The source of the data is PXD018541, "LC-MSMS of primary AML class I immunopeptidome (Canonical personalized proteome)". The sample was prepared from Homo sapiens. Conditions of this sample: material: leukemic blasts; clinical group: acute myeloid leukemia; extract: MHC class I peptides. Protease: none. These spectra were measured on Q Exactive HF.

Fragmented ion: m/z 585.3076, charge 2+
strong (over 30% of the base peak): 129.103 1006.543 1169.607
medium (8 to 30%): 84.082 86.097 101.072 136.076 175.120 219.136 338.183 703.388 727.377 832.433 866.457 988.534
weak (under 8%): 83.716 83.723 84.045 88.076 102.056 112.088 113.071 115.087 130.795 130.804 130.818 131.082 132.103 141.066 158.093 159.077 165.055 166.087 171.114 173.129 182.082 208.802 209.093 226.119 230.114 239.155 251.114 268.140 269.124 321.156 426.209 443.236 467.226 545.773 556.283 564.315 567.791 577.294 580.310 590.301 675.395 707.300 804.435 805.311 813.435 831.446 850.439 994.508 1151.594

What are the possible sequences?
#1 GTQRFLERY (confident)

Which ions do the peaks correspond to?
84.05 = Imm-E-H2O | 86.10 = Imm-L/I | 101.07 = Imm-Q | 102.06 = Imm-E | 112.09 = Imm-R-NH3 | 131.08 = a2 | 136.08 = Imm-Y | 141.07 = b2-H2O | 159.08 = b2 | 182.08 = y1 | 269.12 = b3-H2O | 321.16 = y2-NH3 | 338.18 = y2 | 426.21 = b4-NH3 | 443.24 = b4 | 467.23 = y3 | 580.31 = y4 | 590.30 = b5 | 675.40 = a6 | 703.39 = b6 | 727.38 = y5 | 804.44 = a7 | 832.43 = b7 | 866.46 = y6-NH3 | 988.53 = b8 | 994.51 = y7-NH3 | 1169.61 = precursor

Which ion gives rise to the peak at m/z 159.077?
m/z 159.077 is identified as b2, representing the first 2 residues (GT), charge 1+.